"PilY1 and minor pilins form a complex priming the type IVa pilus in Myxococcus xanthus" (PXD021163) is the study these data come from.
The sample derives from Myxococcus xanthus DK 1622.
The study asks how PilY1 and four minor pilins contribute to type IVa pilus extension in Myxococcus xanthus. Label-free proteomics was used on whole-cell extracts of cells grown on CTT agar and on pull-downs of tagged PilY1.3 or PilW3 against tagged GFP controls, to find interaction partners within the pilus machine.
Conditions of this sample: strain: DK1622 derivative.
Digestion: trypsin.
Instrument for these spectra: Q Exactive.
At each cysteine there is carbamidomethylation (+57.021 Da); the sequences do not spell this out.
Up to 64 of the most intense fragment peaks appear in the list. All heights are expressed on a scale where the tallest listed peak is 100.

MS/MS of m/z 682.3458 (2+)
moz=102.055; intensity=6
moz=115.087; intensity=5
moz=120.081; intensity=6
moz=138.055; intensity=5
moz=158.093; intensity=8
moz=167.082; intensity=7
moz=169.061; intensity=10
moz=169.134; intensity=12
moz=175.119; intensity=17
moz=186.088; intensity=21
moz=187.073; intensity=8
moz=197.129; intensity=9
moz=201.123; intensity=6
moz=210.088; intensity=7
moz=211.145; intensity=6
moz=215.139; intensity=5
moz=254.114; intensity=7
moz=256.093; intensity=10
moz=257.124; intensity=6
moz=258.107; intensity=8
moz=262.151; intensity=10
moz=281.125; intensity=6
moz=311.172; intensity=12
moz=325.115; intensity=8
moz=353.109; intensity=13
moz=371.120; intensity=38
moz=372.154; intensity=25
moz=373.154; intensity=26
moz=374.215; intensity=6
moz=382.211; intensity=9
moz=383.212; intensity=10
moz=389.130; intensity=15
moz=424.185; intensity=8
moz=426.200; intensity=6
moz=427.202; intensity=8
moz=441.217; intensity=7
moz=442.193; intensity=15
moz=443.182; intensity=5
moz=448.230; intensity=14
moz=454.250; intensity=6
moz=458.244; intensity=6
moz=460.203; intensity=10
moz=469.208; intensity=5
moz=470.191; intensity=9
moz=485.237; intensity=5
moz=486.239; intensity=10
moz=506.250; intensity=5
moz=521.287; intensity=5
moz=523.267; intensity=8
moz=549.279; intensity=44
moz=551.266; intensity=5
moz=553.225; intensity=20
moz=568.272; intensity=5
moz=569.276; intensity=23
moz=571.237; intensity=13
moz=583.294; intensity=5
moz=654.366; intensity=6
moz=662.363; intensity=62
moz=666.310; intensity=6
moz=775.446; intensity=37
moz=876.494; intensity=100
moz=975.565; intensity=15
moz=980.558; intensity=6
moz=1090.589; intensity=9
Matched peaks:
y1 +R: 175.119
y2 +S: 262.151
y3 +W: 448.230
y4 +T: 549.279
y5 +I: 662.363
y6 +I: 775.446
y7 +T: 876.494
y8 +V: 975.565
y9 +D: 1090.589
b2 +EG: 187.073
b4 +SD: 389.130
y1-NH3: 158.093
b2-H2O: 169.061
b3-H2O: 256.093
b4-H2O: 371.120
b5-H2O: 470.191
b6-H2O: 571.237
a1: 102.055
int. TI-H2O: 197.129
int. VT: 201.123
int. TI: 215.139
Best candidate: EGSDVTIITWSR, probability 0.99
Modifications: none; Molecular formula: C59H94N16O21; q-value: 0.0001; Neutral mass: 1362.677 Da; Order not fixed by the main ion series: E1-G2